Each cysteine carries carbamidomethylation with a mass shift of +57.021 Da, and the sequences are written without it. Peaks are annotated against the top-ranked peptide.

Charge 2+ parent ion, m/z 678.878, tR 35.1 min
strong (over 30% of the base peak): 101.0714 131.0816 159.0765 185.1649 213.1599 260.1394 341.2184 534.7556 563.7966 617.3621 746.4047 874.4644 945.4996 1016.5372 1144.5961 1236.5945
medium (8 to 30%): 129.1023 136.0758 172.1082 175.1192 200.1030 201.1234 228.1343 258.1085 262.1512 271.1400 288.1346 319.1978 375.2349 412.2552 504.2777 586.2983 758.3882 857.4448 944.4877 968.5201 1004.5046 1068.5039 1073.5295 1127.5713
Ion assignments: 101.07 Imm-Q, 172.11 QA-CO internal, 175.12 y1, 185.16 a2, 200.10 QA internal, 201.12 LS internal, 213.16 b2, 228.13 VQ internal, 258.11 QE internal, 262.15 y2, 271.14 QAA internal, 341.22 b3, 375.23 y3, 412.26 b4, 504.28 y4, 563.80 y10-H2O(2+), 617.36 y5, 746.40 y6, 857.44 y7-NH3, 874.46 y7, 945.50 y8, 1016.54 y9, 1127.57 y10-NH3, 1144.60 y10
Interpretation: IVQAAQEIELSR
How sure: 0.99
Chemical formula: C58H101N17O20
Calculated mass: 1355.7409 Da
Bond coverage: 10 of 11
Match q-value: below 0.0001
Organism: Cupriavidus necator

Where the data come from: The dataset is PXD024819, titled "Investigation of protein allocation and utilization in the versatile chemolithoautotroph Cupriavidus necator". Taxon: Cupriavidus necator H16. The sample: strain: H16 (DSM 428); genome: GCA_000009285.2; material: whole cells; setting: chemostat steady state; medium: minimal medium, ammonium limitation (fructose carbon source); dilution rate: 0.25 per hour. Proteolysis: trypsin. Mass spectrometer Q Exactive HF, fragmentation HCD.